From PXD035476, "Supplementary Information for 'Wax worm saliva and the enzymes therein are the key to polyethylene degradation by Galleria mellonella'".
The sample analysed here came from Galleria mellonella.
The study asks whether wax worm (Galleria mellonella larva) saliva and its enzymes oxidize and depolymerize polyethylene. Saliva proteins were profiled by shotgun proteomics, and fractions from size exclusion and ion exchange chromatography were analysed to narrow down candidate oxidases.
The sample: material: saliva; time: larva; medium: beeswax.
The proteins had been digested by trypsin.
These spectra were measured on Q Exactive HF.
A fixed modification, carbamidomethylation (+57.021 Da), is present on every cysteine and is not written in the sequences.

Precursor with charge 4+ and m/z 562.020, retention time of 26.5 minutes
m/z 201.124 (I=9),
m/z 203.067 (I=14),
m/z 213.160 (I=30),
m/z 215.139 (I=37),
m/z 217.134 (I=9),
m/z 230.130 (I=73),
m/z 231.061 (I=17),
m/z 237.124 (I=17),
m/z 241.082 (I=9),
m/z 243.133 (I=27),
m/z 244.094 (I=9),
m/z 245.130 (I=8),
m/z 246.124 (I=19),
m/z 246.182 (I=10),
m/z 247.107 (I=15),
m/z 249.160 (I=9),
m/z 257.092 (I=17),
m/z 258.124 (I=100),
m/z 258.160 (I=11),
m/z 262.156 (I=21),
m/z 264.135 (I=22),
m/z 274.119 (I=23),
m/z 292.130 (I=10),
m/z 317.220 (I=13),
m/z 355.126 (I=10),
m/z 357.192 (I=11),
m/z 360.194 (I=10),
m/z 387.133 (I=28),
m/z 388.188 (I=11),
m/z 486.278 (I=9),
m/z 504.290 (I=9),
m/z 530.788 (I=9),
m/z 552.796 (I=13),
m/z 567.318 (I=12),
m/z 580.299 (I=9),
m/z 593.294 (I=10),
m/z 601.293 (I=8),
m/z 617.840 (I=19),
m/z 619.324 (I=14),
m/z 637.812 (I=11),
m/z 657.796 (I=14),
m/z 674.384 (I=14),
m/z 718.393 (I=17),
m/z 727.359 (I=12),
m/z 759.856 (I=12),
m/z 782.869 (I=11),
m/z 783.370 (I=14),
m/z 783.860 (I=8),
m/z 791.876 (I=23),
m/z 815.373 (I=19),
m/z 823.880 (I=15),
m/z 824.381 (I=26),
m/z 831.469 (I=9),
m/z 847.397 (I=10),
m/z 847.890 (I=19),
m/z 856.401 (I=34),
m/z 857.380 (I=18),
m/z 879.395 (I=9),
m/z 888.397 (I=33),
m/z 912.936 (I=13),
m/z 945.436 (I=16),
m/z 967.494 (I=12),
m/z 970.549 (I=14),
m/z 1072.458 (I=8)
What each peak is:
- y2 +VK, 246.182
- y3 +A, 317.220
- y5 +M[Oxidation]E, 593.294
- y9++, 580.299
- y10++ +D, 637.812
- y13++ +ENE, 823.880
- y14++ +E, 888.397
- b2 +AW, 258.124
- b3 +V, 357.192
- y8-CH4SO, 967.494
- y13-CH4SO++, 791.876
- y14-CH4SO++, 856.401
- y14-H2O++, 879.395
- a2, 230.130
- y13++ isotope, 824.381
Possible identities:
1. AWVLEENEDKYM[Oxidation]KM[Oxidation]EAVK | 0.99
Modifications: oxidation on M12 and oxidation on M14; Formula: C98H153N23O33S2; Share of listed intensity explained: 35%; Bonds covered: 9 of 17; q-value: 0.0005; Residues the ladder does not order: A1-W2, E6-E8, K10-K13, M14-E15, V17-K18